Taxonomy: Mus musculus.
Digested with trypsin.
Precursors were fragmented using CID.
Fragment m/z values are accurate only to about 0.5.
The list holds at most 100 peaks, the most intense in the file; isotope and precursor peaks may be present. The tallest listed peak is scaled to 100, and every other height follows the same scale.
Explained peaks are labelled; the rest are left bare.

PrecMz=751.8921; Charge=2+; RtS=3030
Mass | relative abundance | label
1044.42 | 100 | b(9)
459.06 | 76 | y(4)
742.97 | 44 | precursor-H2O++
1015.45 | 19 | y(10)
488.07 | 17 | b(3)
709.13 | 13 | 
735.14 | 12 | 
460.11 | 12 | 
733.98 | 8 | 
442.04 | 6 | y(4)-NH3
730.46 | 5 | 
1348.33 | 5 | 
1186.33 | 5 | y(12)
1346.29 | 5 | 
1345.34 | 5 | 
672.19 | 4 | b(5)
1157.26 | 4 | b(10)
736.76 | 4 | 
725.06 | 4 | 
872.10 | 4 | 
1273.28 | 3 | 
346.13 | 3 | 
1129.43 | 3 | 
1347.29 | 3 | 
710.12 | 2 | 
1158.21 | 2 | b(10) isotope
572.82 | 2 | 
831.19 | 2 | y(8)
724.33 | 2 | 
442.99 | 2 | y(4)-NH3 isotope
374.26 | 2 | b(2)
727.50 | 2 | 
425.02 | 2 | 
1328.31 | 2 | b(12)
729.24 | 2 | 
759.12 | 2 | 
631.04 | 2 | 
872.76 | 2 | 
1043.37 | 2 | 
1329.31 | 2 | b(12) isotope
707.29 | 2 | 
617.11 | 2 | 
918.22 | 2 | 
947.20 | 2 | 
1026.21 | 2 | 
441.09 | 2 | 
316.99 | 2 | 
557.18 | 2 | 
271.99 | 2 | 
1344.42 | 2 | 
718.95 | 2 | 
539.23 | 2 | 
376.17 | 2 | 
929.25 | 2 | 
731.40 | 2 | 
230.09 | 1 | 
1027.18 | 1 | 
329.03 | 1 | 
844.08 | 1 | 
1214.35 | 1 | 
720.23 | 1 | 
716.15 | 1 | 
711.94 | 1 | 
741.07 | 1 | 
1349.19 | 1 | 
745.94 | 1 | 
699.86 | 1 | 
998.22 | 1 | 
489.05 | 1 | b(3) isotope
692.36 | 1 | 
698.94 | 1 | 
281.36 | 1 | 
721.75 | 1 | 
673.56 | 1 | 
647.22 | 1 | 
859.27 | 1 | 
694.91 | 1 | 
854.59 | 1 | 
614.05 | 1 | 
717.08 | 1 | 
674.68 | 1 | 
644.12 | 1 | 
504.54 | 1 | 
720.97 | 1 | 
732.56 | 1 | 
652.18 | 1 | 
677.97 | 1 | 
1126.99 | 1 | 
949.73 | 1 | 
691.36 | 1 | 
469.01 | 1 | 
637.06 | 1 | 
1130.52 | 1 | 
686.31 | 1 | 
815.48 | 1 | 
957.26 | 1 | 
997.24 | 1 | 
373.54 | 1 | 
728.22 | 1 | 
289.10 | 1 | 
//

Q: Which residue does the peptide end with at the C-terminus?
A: Arginine (R).

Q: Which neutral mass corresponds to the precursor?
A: 1501.770 Da, calculated as (m/z − 1.00728) × 2.

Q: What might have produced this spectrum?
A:
* [+229.1629]-SGNPSSLGDIGNR	very high

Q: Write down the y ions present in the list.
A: y4, y8, y10 and y12.

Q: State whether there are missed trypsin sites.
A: Zero.

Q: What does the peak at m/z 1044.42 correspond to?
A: The identity of the m/z 1044.42 peak is b(9): the first 9 residues (SGNPSSLGD), charge 1+.

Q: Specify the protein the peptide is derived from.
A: Voltage-dependent L-type calcium channel subunit beta-3 (Cacnb3, P54285), residues 138 to 150.